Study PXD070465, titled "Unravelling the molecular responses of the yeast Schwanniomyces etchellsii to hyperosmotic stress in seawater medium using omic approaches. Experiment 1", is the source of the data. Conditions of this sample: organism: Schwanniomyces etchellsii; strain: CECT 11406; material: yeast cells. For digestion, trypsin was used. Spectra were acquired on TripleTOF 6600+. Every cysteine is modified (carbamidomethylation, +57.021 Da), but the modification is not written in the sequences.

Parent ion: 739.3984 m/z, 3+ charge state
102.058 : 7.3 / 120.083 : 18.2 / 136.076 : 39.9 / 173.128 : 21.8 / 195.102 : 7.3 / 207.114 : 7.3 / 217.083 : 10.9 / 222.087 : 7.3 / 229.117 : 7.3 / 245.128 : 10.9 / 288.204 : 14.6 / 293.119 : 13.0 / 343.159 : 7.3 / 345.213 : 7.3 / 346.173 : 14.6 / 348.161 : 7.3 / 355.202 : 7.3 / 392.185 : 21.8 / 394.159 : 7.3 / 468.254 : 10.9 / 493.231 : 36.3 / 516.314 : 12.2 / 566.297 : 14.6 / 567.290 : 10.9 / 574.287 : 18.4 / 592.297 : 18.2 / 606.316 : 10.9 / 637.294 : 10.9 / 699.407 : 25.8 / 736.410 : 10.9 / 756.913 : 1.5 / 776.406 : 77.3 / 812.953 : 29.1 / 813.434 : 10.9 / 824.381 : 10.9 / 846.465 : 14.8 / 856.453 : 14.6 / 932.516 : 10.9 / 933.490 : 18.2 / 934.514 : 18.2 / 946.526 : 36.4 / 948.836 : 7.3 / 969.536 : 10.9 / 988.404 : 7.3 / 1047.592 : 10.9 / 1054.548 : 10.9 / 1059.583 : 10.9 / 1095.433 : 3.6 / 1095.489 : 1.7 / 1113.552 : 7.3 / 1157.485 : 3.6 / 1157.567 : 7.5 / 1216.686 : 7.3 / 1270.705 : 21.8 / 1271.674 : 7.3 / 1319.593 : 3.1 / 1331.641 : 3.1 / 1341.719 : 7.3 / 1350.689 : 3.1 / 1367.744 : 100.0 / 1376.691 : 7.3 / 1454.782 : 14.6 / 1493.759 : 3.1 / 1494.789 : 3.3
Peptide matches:
* VTYEVIGSPPNIAVPTHFFK	90%
Mods: none; Elemental formula: C106H158N24O28; Error: +2.5 ppm; Matched intensity: 55%; Backbone bonds with an ion: 9 of 19; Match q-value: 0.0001; Precursor neutral mass: 2215.173 Da
Peaks accounted for: 1367.744 is y12, 776.406 is y6, 136.076 is imm. Y, 946.526 is y8, 493.231 is b4, 812.953 is y15++, 173.128 is a2, 392.185 is internal-YEV, 1270.705 is y11, 574.287 is b5-H2O, 592.297 is b5, 120.083 is imm. F, 346.173 is b3-H2O, 1454.782 is y13, 1059.583 is y9, 1157.567 is b11, 229.117 is internal-EV, 394.159 is internal-TYE, 1341.719 is b13, 1494.789 is y14-NH3